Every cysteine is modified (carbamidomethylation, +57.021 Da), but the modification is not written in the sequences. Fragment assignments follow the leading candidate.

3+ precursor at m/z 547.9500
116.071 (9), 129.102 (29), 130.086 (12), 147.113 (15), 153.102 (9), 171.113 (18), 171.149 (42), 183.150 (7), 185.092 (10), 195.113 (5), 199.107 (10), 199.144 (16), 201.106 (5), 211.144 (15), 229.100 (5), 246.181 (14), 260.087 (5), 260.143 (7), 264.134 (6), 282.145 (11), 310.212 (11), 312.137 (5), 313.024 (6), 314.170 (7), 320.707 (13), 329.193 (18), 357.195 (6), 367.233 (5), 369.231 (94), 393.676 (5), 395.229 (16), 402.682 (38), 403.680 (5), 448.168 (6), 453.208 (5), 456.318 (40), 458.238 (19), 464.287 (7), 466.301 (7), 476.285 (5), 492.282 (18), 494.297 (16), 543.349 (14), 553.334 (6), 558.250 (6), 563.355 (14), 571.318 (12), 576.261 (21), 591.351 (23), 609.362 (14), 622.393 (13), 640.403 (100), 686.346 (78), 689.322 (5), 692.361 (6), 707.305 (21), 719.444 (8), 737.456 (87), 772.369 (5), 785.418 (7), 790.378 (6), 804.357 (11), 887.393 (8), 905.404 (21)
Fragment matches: 147.113 (y1 +K), 246.181 (y2 +V), 456.318 (y4 +PL), 543.349 (y5 +S), 640.403 (y6 +P), 320.707 (y6^2+), 737.456 (y7 +P), 369.231 (y7^2+), 199.107 (b2 +TP), 458.238 (b4 +MK), 790.378 (b8), 905.404 (b9 +D), 453.208 (b9^2+), 129.102 (y1-H2O), 130.086 (y1-NH3), 622.393 (y6-H2O), 719.444 (y7-H2O), 312.137 (b3-H2O), 772.369 (b8-H2O), 887.393 (b9-H2O), 171.113 (a2), 183.150 (int(PL-CO)), 185.092 (int(PS)), 195.113 (int(PP)), 201.106 (int(PM-CO)), 211.144 (int(PL)), 229.100 (int(PM)), 260.087 (int(SGD)), 260.143 (int(MK)), 264.134 (int(PPS-H2O)), 282.145 (int(PPS)), 310.212 (int(PLV)), 357.195 (int(PMK)), 395.229 (int(PSPL)), 492.282 (int(PPSPL)), 494.297 (int(PSPLV)), 591.351 (int(PPSPLV))
Top hit: TPMKTSSGDPPSPLVK
Confidence in the match: 90%
Formula: C71H120N18O24S | Calculated monoisotopic mass: 1640.8444 Da | Explained intensity: 65% | Protein match: Cell division cycle-associated protein 3 (CDCA3, Q99618) | Protein's organism: Homo sapiens | Measured neutral mass: 1640.828 Da | Residues whose order the peaks leave open: T1-P2, M3-K4, T5-G8, P13-L14

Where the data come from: Material from Homo sapiens was analysed. Proteins were cut into peptides with trypsin. MS2 fragmentation method: HCD.